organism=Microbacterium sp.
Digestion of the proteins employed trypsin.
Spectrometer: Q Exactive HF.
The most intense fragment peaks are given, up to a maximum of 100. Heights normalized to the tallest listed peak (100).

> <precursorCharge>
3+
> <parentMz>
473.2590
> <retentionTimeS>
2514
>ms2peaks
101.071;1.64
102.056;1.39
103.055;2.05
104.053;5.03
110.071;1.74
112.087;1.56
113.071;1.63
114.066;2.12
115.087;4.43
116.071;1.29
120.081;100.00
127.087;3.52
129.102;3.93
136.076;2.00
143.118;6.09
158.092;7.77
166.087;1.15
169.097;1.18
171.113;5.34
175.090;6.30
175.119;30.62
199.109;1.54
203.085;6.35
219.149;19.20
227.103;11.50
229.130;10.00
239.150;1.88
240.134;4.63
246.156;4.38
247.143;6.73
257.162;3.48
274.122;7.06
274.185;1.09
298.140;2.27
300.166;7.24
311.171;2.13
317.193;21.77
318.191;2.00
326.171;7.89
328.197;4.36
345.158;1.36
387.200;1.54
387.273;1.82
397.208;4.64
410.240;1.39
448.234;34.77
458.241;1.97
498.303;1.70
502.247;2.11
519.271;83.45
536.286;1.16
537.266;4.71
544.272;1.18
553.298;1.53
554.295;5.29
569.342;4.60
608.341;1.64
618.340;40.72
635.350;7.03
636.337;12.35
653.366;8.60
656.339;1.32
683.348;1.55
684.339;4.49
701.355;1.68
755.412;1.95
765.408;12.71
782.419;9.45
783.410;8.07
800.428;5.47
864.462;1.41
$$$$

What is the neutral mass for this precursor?
1416.755 Da, i.e. (m/z − 1.00728) × 3.

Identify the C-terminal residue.
It is arginine (R).

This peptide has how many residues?
It has 13 residues.

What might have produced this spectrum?
QKAPEVFVAMAAR (confidence 99%)

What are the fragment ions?
120.081 is b2-H2O(2+); 519.271 is y5; 618.340 is y6; 448.234 is y4; 175.119 is y1; 317.193 is y3; 219.149 is int(VF-CO); 765.408 is y7; 636.337 is b6-NH3; 227.103 is int(PE); 229.130 is y2-NH3; 782.419 is b7-H2O; 653.366 is b6; 783.410 is b7-NH3; 326.171 is int(PEV); 158.092 is y1-NH3; 300.166 is y3-NH3; 274.122 is int(AMA); 635.350 is b6-H2O; 247.143 is int(VF); 203.085 is int(AM); 175.090 is int(AM-CO); 143.118 is int(VA-CO); 800.428 is b7; 171.113 is int(VA); 554.295 is b5; 104.053 is immonium M; 537.266 is b5-NH3; 397.208 is int(APEV); 240.134 is b2-NH3; 246.156 is y2; 328.197 is b3; 257.162 is b2; 298.140 is int(APE); 311.171 is b3-NH3; 502.247 is y5-NH3; 239.150 is b2-H2O; 101.071 is a1; 112.087 is immonium R-NH3; 199.109 is int(PE-CO); 102.056 is immonium E; 345.158 is int(AMAA); 169.097 is int(AP); 536.286 is b5-H2O

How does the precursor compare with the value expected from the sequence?
The calculated m/z equals 473.2589; accordingly, the error equals +0.3 ppm.

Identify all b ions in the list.
b2, b3, b5, b6 and b7.

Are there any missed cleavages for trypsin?
The missed-cleavage count is 1, with no cut after K2.